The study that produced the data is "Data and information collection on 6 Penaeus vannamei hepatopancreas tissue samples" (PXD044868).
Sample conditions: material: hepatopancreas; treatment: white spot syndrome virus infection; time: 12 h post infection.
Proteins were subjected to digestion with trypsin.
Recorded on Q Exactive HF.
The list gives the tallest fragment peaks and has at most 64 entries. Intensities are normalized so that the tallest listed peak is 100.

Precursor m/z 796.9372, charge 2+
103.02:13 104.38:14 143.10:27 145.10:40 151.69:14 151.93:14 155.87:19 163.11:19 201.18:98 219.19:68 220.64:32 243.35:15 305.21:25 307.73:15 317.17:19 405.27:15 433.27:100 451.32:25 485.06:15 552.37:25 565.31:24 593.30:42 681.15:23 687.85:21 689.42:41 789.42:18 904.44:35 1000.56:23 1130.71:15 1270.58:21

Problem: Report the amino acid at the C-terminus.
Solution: K, that is, lysine.

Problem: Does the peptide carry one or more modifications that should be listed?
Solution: Yes, it bears an iTRAQ 8-plex tag on the N-terminus, carbamidomethylation on C2 and an iTRAQ 8-plex tag on K8.

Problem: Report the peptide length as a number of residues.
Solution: Length: 8 residues.

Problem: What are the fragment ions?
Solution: y1 = 451.32, y2 = 552.37, y3 = 689.42, y6 = 1000.56, b1 = 433.27, b2 = 593.30, b4 = 789.42, b5 = 904.44, a1 = 405.27, a2 = 565.31, whole tag = 305.21

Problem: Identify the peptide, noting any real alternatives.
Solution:
1. [+304.2054]-QC[+57.0215]PVDHTK[+304.2054], probability 99%

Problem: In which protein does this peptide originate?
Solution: Holocytochrome c-type synthase (C7M84_015733, A0A3R7PBY3), residues 64 to 71 (shared; other genes: 1).

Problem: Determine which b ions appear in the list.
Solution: b1, b2, b4 and b5.